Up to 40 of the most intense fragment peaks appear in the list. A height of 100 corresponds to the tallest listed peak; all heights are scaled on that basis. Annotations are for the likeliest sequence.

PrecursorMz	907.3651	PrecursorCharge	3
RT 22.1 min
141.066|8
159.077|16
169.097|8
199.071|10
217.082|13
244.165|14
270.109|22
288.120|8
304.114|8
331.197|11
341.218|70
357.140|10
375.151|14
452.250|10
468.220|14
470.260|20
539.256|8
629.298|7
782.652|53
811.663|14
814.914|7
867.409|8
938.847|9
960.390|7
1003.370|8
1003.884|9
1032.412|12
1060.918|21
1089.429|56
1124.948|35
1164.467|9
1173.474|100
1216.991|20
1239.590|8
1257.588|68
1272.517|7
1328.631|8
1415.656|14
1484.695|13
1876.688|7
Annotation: 244.165 is y_2 +PK | 341.218 is y_3 +P | 470.260 is y_4 +E | 1272.517 is y_11 | 960.390 is y_16 2+ | 1032.412 is y_18 2+ +GS | 1060.918 is y_19 2+ +G | 1089.429 is y_20 2+ +G | 1124.948 is y_21 2+ +A | 1173.474 is y_22 2+ +P | 1216.991 is y_23 2+ +S | 811.663 is y_23 3+ | 159.077 is b_2 +AS | 288.120 is b_3 +E | 375.151 is b_4 +S | 452.250 is y_4-H2O | 1164.467 is y_22-H2O 2+ | 141.066 is b_2-H2O | 270.109 is b_3-H2O | 357.140 is b_4-H2O | 169.097 is int PA | 199.071 is int SE-H2O | 217.082 is int SE | 304.114 is int SES
Proposed peptide: ASESPAGGGSSEC[+57.0215]RDGEEEENDEPPK (99%)
Modifications: carbamidomethylation on C13; Molecular formula: C105H162N32O51S; Calculated mass: 2719.0787 Da; Matched intensity: 67%; Bond coverage: 12 of 25; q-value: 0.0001; Protein match: Nuclear pore complex protein Nup50 (Nup50, Q9JIH2)

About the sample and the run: Origin (species): Mus musculus. Sample conditions: strain: Min6; material: pancreatic beta cell line cells; treatment: anti-Flag pull-down; extract: Flag immunoprecipitation eluate. The proteins underwent trypsin digestion. MS instrument: Orbitrap Fusion Lumos | fragmentation: HCD.